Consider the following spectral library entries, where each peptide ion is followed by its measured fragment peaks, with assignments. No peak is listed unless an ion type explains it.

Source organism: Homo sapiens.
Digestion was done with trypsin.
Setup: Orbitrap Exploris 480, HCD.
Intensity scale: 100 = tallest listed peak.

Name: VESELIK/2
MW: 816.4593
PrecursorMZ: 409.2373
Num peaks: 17
129.102 58 y_1-H2O
130.086 39 y_1-NH3
147.113 56 y_1
201.123 80 a_2
229.118 38 b_2
242.187 6 y_2-H2O
260.197 40 y_2
328.114 10 internal-ESE-H2O
330.166 28 internal-SEL
346.125 17 internal-ESE
373.281 10 y_3
443.251 5 internal-SELI
459.209 18 internal-ESEL
502.323 6 y_4
589.356 92 y_5
700.387 24 y_6-H2O
718.398 100 y_6
Match confidence: confident, 99%

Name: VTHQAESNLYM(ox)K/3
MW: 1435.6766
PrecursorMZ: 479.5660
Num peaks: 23
129.102 62 y_1-H2O
130.086 41 y_1-NH3
136.076 71 imm(Y)
147.113 35 y_1
173.129 31 a_2
233.624 40 b_4^2
294.148 69 y_2
367.173 26 y_9^3
393.214 48 y_3-CH4SO
457.212 100 y_3
466.242 27 b_4
486.226 33 y_8^2
506.298 43 y_4-CH4SO
537.279 65 b_5
620.341 42 y_5-CH4SO
660.802 35 y_11-NH3^2
666.321 81 b_6
707.371 33 y_6-CH4SO
735.343 39 b_7-H2O
753.351 31 b_7
771.373 46 y_6
849.384 29 b_8-H2O
867.394 32 b_8
Match confidence: confident, 99%

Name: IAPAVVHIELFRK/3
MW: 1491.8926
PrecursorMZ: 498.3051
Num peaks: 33
120.081 7 imm(F)
129.102 6 y_1-H2O
130.086 3 y_1-NH3
141.102 9 internal-AP-CO
147.113 6 y_1
157.134 32 a_2
169.097 14 internal-AP
171.113 2 internal-AV
185.128 24 b_2
237.135 3 internal-VH
240.134 2 internal-APA
251.150 2 internal-HI
268.166 13 internal-PAV
367.234 6 internal-PAVV
403.250 5 y_6^2
436.931 100 y_11^3
450.282 3 y_3
460.610 2 y_12^3
471.780 10 y_7^2
504.293 12 internal-PAVVH
521.314 9 y_8^2
563.366 5 y_4
570.848 15 y_9^2
606.367 24 y_10^2
617.377 3 internal-PAVVHI
645.888 2 y_11-H2O^2
654.893 62 y_11^2
690.411 9 y_12^2
692.409 18 y_5
805.493 13 y_6
942.552 15 y_7
1041.620 10 y_8
1140.691 2 y_9
Match confidence: confident, 99%

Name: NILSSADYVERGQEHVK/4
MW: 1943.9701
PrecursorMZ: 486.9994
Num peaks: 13
129.102 23 y_1-H2O
130.086 13 y_1-NH3
136.076 35 imm(Y)
147.113 25 y_1
200.139 100 a_2
228.134 38 b_2
491.757 10 y_8^2
541.291 28 y_9^2
622.822 34 y_10^2
680.337 26 y_11^2
715.855 20 y_12^2
759.370 28 y_13^2
802.887 50 y_14^2
Match confidence: confident, 99%

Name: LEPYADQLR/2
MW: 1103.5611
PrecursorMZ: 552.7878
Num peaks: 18
136.076 4 imm(Y)
175.119 3 y_1
215.139 30 a_2
233.128 18 internal-PY-CO
243.134 18 b_2
261.123 9 internal-PY
288.203 1 y_2
332.161 3 internal-PYA
383.198 2 y_6^2
416.262 7 y_3
431.724 100 y_7^2
447.188 2 internal-PYAD
531.289 6 y_4
602.326 35 y_5
765.389 27 y_6
845.414 1 y_7-NH3
862.441 61 y_7
973.476 2 y_8-H2O
Match confidence: confident, 99%